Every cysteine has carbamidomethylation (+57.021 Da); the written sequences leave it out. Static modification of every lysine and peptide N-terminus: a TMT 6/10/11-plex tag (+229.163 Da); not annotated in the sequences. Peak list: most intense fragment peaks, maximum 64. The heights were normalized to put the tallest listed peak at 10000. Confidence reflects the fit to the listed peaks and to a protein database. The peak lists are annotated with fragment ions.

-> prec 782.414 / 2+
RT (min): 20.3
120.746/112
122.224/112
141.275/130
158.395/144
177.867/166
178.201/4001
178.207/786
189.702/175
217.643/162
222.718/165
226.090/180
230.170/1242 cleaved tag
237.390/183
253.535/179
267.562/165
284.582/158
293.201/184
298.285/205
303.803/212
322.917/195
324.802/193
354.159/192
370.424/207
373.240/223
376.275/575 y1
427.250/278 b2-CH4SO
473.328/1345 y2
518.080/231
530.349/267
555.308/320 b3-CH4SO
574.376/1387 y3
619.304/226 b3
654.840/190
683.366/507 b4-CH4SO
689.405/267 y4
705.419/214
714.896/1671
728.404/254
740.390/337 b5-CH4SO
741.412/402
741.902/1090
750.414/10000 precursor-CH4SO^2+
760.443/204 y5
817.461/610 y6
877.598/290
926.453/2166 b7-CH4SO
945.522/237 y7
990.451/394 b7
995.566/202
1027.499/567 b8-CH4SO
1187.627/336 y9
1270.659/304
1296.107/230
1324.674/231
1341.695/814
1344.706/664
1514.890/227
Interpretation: M(ox)NQQGADTPK (99%)
Explained intensity: 57%
Backbone bonds with an ion: 8 of 9
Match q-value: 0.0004
Source protein: SEC14-like protein 2 (Sec14l2, Q99J08)
Neutral mass: 1562.813 Da

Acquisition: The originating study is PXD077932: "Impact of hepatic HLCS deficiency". The sample analysed here came from Mus musculus. Conditions of this sample: run type: fraction series; material: liver; genotype: Hlcs floxed; time: 24 h fasted; tmt mix: eGFP-injected control and iCre-injected Hlcs liver knockout; fraction: 21. The protease used was trypsin. Spectra were recorded on Orbitrap Fusion Lumos using HCD fragmentation.